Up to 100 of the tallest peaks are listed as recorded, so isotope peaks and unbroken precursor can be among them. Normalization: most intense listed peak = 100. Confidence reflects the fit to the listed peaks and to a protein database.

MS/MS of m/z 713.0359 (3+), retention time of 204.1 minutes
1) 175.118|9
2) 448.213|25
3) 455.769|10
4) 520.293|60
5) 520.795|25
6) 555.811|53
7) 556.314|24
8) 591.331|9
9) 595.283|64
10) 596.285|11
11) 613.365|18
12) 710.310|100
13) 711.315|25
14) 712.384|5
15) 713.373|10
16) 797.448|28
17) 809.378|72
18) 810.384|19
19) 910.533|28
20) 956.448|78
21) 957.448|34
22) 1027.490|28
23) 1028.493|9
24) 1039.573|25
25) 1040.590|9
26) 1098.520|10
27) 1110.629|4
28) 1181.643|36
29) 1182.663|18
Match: ITRIEPSLEAAFVDFGSER
Certainty: 0.99
Close rivals: none close
Modifications: none
Molecular formula: C95H149N25O31
Monoisotopic mass: 2136.0851 Da
Error: +0.3 ppm
Intensity explained: 95%
Cleavages seen: 11 of 18
Taxon: Pseudomonas putida
Measured neutral mass: 2136.086 Da
Explained peaks: 175.118 y1+, 448.213 y4+, 455.769 b8++, 520.293 b9++, 520.795 b9++ iso1, 555.811 b10++, 556.314 b10++ iso1, 591.331 b11++, 595.283 y5+, 596.285 y5+ iso1, 613.365 b5+, 710.310 y6+, 711.315 y6+ iso1, 797.448 b7+, 809.378 y7+, 810.384 y7+ iso1, 910.533 b8+, 956.448 y8+, 957.448 y8+ iso1, 1027.490 y9+, 1028.493 y9+ iso1, 1039.573 b9+, 1098.520 y10+, 1110.629 b10+, 1181.643 b11+

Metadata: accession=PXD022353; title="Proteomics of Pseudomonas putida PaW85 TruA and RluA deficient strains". The sample derives from Pseudomonas putida KT2440. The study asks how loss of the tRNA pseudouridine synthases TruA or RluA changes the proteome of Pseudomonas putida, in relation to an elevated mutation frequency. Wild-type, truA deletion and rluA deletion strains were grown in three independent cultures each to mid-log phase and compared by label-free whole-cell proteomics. Experimental condition: strain: PaW85 (KT2440 isogenic); material: whole cells; genotype: truA deletion; medium: M9 glucose + casamino acids; time: mid-log phase. Cleavage enzyme: trypsin. For these measurements the instrument was LTQ Orbitrap XL.